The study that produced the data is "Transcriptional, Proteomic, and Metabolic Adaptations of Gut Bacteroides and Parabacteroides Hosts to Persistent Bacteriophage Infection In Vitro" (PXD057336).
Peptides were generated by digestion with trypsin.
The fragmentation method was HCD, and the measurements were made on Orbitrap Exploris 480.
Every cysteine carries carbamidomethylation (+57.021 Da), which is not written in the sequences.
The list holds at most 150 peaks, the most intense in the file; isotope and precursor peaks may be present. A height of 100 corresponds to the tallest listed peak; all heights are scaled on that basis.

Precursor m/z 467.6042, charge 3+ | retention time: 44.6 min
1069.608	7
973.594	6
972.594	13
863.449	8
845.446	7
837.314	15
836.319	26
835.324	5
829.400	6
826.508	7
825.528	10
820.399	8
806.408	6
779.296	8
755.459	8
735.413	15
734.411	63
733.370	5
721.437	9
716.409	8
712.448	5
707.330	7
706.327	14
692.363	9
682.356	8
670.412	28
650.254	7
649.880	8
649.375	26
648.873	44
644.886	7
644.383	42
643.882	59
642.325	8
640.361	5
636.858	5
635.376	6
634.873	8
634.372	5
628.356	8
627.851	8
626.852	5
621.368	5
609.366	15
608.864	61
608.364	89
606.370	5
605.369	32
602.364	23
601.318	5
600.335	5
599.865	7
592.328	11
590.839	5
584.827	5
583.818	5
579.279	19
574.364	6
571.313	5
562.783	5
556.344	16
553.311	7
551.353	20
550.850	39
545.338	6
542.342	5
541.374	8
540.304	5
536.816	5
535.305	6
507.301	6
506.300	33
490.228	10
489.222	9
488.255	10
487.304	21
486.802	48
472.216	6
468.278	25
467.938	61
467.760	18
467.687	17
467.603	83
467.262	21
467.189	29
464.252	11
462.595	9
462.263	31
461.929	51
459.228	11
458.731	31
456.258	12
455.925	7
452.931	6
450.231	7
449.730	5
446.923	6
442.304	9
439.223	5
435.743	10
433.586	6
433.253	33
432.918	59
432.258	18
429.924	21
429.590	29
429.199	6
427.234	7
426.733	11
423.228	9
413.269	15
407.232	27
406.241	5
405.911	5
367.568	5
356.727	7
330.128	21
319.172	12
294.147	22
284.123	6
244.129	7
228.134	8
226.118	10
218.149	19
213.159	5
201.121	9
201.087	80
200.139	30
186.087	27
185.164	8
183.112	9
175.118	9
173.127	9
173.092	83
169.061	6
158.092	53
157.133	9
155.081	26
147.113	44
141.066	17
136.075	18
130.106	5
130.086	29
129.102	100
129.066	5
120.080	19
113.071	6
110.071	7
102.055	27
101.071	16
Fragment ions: 147.11 (y1 +K); 218.15 (y2 +A); 556.34 (y5 +PLQ); 712.45 (y6 +R); 356.73 (y6^2); 825.53 (y7 +I); 413.27 (y7^2); 972.59 (y8 +F); 486.80 (y8^2); 550.85 (y9^2 +K); 367.57 (y9^3); 608.36 (y10^2 +D); 405.91 (y10^3); 643.88 (y11^2 +A); 429.59 (y11^3); 186.09 (b2 +NA); 592.33 (b10^2); 627.85 (b11^2 +A); 129.10 (y1-18); 130.09 (y1-17); 200.14 (y2-18); 201.12 (y2-17); 542.34 (y9-17^2); 634.87 (y11-18^2); 169.06 (b2-17); 583.82 (b10-17^2); 158.09 (a2); 461.93 (precursor-17^3); 467.60 (precursor^3); 101.07 (immonium Q); 120.08 (immonium F); 130.11 (y1-18 iso1); 429.92 (y11^3 iso1); 462.26 (precursor-17^3 iso1); 462.60 (precursor-17^3 iso2); 467.94 (precursor^3 iso1); 487.30 (y8^2 iso1); 551.35 (y9^2 iso1); 608.86 (y10^2 iso1); 609.37 (y10^2 iso2); 628.36 (b11^2 iso1); 635.38 (y11-18^2 iso1); 644.38 (y11^2 iso1); 644.89 (y11^2 iso2); 973.59 (y8 iso1)
Best hit: NADKFIRPLQAK - 0.99
PTMs: none; Elemental formula: C63H105N19O17; Monoisotopic mass: 1399.7936 Da; Precursor mass error: -2.0 ppm; Intensity explained: 45%
Likely interfering peptide: AEEVVLM[Oxidation]K/2 at m/z 467.75, with 201.09 (b2); 294.15 (y2); 330.13 (b3); 407.23 (y3); 429.20 (b4); 506.30 (y4); 605.37 (y5); 734.41 (y6); 863.45 (y7)